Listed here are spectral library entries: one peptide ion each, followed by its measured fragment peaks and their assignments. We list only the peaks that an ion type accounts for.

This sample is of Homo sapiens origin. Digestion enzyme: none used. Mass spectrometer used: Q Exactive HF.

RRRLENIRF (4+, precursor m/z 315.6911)
- (102.055; 15.0) immonium E
- (112.087; 27.1) immonium R-NH3
- (120.081; 100.0) immonium F
- (157.108; 33.4) b2++
- (166.086; 14.9) y1
- (226.645; 12.9) b3-NH3++
- (237.816; 10.2) b5+++
- (275.831; 8.0) b6+++
- (283.186; 14.8) b4-NH3++
- (305.160; 6.8) y2-NH3
- (322.186; 27.9) y2
- (347.708; 12.3) b5-NH3++
- (356.222; 10.2) b5++
- (404.729; 24.0) b6-NH3++
- (435.266; 9.5) y3
Confidence in the match: fairly high, 90%

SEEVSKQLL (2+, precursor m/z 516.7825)
- (72.081; 14.9) immonium V
- (84.045; 5.2) immonium E-H2O
- (84.081; 14.1) immonium K-NH3
- (86.097; 100.0) immonium L/I
- (101.071; 7.7) immonium Q
- (102.055; 9.0) immonium E
- (132.102; 19.8) y1
- (159.113; 18.9) int VS-CO
- (187.108; 11.9) int VS
- (189.087; 51.0) a2
- (198.123; 2.8) int SK-H2O
- (201.123; 3.2) int EV-CO
- (216.134; 14.5) int SK
- (217.082; 41.0) b2
- (229.118; 2.6) int EV
- (242.150; 3.1) int QL
- (245.186; 3.4) y2
- (259.093; 2.8) int EE
- (344.190; 4.8) int SKQ
- (346.123; 13.1) b3
- (355.232; 2.9) y3-H2O
- (443.260; 3.0) int VSKQ
- (457.277; 4.4) int SKQL
- (501.340; 2.6) y4
- (588.372; 7.1) y5
- (687.440; 2.9) y6
- (788.383; 7.0) b7
Confidence in the match: high, 99%

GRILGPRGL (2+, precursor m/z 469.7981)
- (70.066; 95.0) immonium P
- (86.097; 100.0) immonium L/I
- (112.087; 20.9) immonium R-NH3
- (132.101; 7.3) y1
- (189.122; 10.2) y2
- (197.103; 40.3) b2-NH3
- (214.131; 14.3) b2
- (310.186; 10.6) b3-NH3
- (375.739; 15.4) b7++
- (404.245; 4.8) b8++
- (432.771; 5.9) y8-NH3++
- (440.295; 6.6) b4
- (497.316; 19.0) b5
- (499.297; 25.0) y5
- (612.383; 23.6) y6
- (725.463; 20.2) y7
- (733.439; 5.5) b7-NH3
Confidence in the match: high, 99%